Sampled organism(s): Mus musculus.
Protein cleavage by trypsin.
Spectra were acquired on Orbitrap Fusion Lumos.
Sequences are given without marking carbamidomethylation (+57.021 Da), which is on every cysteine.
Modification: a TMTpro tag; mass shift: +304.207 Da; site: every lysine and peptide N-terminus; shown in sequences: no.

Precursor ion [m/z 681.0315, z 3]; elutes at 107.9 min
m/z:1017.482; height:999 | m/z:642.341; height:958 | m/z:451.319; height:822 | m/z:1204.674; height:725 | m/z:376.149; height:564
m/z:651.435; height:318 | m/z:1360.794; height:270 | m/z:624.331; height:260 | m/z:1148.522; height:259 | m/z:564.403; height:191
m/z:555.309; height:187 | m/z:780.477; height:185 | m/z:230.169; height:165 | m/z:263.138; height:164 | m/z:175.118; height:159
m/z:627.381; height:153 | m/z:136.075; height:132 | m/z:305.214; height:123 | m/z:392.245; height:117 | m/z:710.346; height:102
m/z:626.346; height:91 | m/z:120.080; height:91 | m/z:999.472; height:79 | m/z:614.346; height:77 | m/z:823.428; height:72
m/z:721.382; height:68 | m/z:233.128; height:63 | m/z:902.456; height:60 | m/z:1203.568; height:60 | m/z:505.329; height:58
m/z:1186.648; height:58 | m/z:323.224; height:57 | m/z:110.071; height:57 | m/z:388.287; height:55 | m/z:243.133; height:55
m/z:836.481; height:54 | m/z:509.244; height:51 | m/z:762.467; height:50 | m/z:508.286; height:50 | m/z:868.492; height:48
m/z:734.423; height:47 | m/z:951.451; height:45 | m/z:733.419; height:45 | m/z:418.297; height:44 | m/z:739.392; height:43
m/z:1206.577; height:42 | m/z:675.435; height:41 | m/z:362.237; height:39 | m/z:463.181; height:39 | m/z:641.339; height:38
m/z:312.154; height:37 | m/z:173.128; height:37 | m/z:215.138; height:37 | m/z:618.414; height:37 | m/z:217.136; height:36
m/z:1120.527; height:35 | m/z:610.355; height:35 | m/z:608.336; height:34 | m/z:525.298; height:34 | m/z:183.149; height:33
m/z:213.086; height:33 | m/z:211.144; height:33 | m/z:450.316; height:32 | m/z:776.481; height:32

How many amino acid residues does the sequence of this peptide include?
It has 12 residues.

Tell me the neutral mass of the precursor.
2040.073 Da, where the mass equals 3 times (m/z − 1.00728).

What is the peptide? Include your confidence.
#1 SYSPYDMLESIK - 0.99

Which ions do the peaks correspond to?
1017.48 [b_6], 642.34 [b_3], 451.32 [y_1], 376.15 [int. PYD], 651.44 [y_3], 624.33 [b_3-H2O], 1148.52 [b_7], 564.40 [y_2], 555.31 [b_2], 780.48 [y_4], 136.08 [imm. Y], 305.21 [tag ion], 392.25 [b_1], 999.47 [b_6-H2O], 614.35 [a_3], 721.38 [b_4-H2O], 902.46 [b_5], 243.13 [int. LE], 762.47 [y_4-H2O], 739.39 [b_4], 463.18 [int. SPYD], 215.14 [int. LE-CO], 1120.53 [a_7]

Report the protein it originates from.
Annexin A2 (Anxa2, P07356), residues 234 to 245.